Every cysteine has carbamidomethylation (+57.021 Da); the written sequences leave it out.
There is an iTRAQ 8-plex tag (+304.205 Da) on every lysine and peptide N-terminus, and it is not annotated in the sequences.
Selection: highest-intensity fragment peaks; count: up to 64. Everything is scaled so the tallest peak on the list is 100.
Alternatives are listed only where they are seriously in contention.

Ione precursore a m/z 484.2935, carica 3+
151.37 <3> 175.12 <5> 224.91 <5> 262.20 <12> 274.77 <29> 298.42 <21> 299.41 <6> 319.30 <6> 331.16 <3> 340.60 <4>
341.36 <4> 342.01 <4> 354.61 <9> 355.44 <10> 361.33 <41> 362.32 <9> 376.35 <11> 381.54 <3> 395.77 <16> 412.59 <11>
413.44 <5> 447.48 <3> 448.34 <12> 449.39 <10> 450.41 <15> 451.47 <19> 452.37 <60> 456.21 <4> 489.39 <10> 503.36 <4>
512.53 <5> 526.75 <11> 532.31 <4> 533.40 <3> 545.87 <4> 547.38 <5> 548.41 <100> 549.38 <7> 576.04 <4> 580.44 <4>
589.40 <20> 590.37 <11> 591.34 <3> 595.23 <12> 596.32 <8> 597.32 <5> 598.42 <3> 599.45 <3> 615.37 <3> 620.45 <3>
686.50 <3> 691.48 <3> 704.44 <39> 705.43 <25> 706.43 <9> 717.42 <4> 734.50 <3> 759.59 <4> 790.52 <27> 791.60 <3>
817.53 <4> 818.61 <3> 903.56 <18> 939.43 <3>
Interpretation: LENELPK
Estimated probability: 0.80
Not ruled out: LELQDPK - 0.10
Precursor neutral mass: 1449.859 Da
Fragment assignments under the best match: 274.77 (y2++), 395.77 (y4++ or b4++), 451.47 (y1+), 452.37 (b5++), 547.38 (b2+), 548.41 (y2+), 549.38 (y2+ isotope), 790.52 (y4+ or b4+), 903.56 (b5+)

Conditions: Derived from Rattus rattus. Proteins digested, iTRAQ 8-plex labelled, pooled, fractionated by liquid chromatography (fractions each run separately), analysed by LC-MS/MS on LTQ Orbitrap Velos. Conditions of this sample: material: INS-1E insulinoma cells; strain: INS-1E. Digestion protease: trypsin. Spectra were acquired by CID fragmentation; the instrument was LTQ Orbitrap Velos. Fragment m/z values are accurate only to about 0.5.